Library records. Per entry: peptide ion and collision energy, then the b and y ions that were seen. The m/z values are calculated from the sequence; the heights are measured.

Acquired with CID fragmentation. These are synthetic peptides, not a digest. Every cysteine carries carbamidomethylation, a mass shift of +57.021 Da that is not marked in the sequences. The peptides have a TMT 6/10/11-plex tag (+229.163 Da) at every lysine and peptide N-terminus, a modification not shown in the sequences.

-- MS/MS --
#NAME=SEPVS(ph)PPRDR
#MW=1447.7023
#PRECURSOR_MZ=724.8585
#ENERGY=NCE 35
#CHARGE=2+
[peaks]
290.1459  4.0 (y_2)
317.2022  9.0 (b_1)
404.1791  1.0 (y_6 2+)
446.2470  63.0 (y_3)
453.7122  3.0 (y_7 2+)
502.2397  1.0 (y_8 2+)
543.2997  6.0 (y_4)
580.2891  7.0 (b_8 2+)
637.8026  20.0 (b_9 2+)
640.3525  100.0 (y_5)
642.3660  40.0 (b_4)
807.3509  8.0 (y_6)
809.3644  13.0 (b_5)
906.4171  17.0 (y_7)
1003.4699  31.0 (y_8)
1132.5146  1.0 (y_9)
1159.5710  7.0 (b_8)
1274.5979  79.0 (b_9)

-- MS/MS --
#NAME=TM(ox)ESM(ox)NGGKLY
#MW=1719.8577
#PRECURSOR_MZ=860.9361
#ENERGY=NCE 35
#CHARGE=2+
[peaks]
331.2179  8.1 (b_1)
478.2533  4.8 (b_2)
607.2959  21.0 (b_3)
652.4232  4.8 (y_3)
694.3279  8.1 (b_4)
695.8308  1.6 (y_10 2+)
709.4446  8.1 (y_4)
713.8572  43.6 (b_9 2+)
766.4661  12.9 (y_5)
770.3992  100.0 (b_10 2+)
841.3633  3.2 (b_5)
880.5090  12.9 (y_6)
955.4062  4.8 (b_6)
1012.4277  3.2 (b_7)
1027.5444  4.8 (y_7)
1069.4492  1.6 (b_8)
1114.5764  25.8 (y_8)
1243.6190  6.5 (y_9)
1390.6544  4.8 (y_10)

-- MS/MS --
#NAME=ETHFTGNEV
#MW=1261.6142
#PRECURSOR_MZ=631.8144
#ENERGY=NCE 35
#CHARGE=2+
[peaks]
247.1288  1.0 (y_2)
359.2128  3.0 (b_1)
361.1718  1.0 (y_3)
372.6975  2.0 (b_4 2+)
402.1878  5.0 (y_7 2+)
418.1932  2.0 (y_4)
423.2214  11.0 (b_5 2+)
451.7321  7.0 (b_6 2+)
452.7116  5.0 (y_8 2+)
460.2605  4.0 (b_2)
508.7536  47.0 (b_7 2+)
519.2409  8.0 (y_5)
573.2749  100.0 (b_8 2+)
597.3194  21.0 (b_3)
666.3093  6.0 (y_6)
744.3878  22.0 (b_4)
803.3682  1.0 (y_7)
845.4355  11.0 (b_5)
902.4570  5.0 (b_6)
904.4159  2.0 (y_8)
1016.4999  2.0 (b_7)

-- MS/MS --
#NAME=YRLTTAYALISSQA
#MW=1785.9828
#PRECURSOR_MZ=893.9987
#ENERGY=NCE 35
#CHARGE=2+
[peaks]
305.1456  2.0 (y_3)
392.1776  3.0 (y_4)
505.2617  2.0 (y_5)
549.3347  2.0 (b_2)
549.8109  11.0 (b_7 2+)
585.3295  49.0 (b_8 2+)
618.3457  3.0 (y_6)
641.8715  100.0 (b_9 2+)
662.4187  1.0 (b_3)
689.3828  3.0 (y_7)
698.4135  76.0 (b_10 2+)
741.9295  44.0 (b_11 2+)
763.4664  8.0 (b_4)
785.4456  19.0 (b_12 2+)
849.4749  84.0 (b_13 2+)
852.4462  5.0 (y_8)
864.5141  5.0 (b_5)
935.5512  7.0 (b_6)
1098.6145  15.0 (b_7)
1125.5786  1.0 (y_11)
1169.6516  20.0 (b_8)
1282.7357  31.0 (b_9)
1394.7638  2.0 (y_13)
1395.8197  32.0 (b_10)
1482.8518  9.0 (b_11)
1569.8838  7.0 (b_12)